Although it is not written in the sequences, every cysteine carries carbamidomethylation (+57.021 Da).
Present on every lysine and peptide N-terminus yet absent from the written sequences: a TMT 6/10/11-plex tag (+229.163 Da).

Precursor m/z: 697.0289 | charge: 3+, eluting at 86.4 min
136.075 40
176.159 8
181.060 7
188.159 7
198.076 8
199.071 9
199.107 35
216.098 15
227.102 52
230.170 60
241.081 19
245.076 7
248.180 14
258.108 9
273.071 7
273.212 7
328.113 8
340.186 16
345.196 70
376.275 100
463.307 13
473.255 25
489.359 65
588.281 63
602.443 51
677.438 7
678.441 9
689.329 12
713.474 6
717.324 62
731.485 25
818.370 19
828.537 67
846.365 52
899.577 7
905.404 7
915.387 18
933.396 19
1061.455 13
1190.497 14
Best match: N[+0.9840]QDEESQEAPELLK
Match confidence: 98%
PTMs: deamidation on N1
Molecular formula: C83[13C]8H147N19[15N]2O34
Theoretical neutral mass: 2088.0628 Da
Error: +1.0 ppm
Explained intensity: 84%
Backbone bonds with an ion: 13 of 13
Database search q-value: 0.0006
Source protein: ATP-binding cassette sub-family F member 1 (ABCF1, Q8NE71)
Protein's organism: Homo sapiens
Residues the ladder does not order: none
Explained peaks:
mz,ion
376.28,y1+
489.36,y2+
602.44,y3+
731.49,y4+
828.54,y5+
899.58,y6+
345.20,b1+
473.26,b2+
588.28,b3+
717.32,b4+
846.37,b5+
933.40,b6+
1061.46,b7+
1190.50,b8+
713.47,y4-H2O+
915.39,b6-H2O+
689.33,a4+
818.37,a5+
905.40,a6+
199.11,int. PE-CO
216.10,int. SQ
227.10,int. PE
245.08,int. DE
258.11,int. QE
340.19,int. PEL
230.17,tag ion

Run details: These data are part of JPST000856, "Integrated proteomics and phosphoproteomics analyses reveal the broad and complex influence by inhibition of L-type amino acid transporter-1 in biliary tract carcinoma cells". The sample originates from Homo sapiens. Sample details: strain: KKU-213; material: biliary tract cancer cells; extract: whole proteome. Enzyme: trypsin. Mass spectrometer: Q Exactive.